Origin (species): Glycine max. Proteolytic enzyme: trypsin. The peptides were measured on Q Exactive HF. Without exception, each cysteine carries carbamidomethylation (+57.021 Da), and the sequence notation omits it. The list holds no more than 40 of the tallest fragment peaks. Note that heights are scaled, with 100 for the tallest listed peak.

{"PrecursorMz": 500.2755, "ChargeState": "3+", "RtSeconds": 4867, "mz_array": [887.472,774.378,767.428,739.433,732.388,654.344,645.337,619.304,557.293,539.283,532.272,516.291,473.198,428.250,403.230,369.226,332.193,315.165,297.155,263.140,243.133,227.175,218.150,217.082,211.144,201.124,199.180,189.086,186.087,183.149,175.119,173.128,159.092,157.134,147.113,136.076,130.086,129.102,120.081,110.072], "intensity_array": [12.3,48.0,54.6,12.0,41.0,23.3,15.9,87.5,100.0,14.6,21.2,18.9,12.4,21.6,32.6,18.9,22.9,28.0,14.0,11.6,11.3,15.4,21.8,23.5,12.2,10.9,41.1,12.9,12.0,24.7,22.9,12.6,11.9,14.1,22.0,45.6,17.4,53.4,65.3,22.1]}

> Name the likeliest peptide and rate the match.
KGELEPLLSEANAK
Confidence: 99%

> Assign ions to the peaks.
y1-H2O 129.102 | y1-NH3 130.086 | y1 147.113 | internal PL-CO 183.149 | internal AN 186.087 | internal SE-CO 189.086 | internal LL-CO 199.180 | y2-NH3 201.124 | internal PL 211.144 | internal SE 217.082 | y2 218.150 | internal LL 227.175 | internal EL 243.133 | b3-H2O 297.155 | b3 315.165 | y3 332.193 | y4 403.230 | b4 428.250 | y5 532.272 | b5-H2O 539.283 | b5 557.293 | y6 619.304 | b6 654.344 | y7 732.388 | a7 739.433 | b7 767.428

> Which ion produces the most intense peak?
m/z 557.293 represents b5, namely the first 5 residues (KGELE), charge 1+.

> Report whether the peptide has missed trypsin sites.
Yes, 1; the enzyme did not cut after K1.

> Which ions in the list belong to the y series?
y1, y2, y3, y4, y5, y6 and y7.

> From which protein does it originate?
Glutaredoxin domain-containing protein (LOC100305906, C6SX42), residues 149 to 162.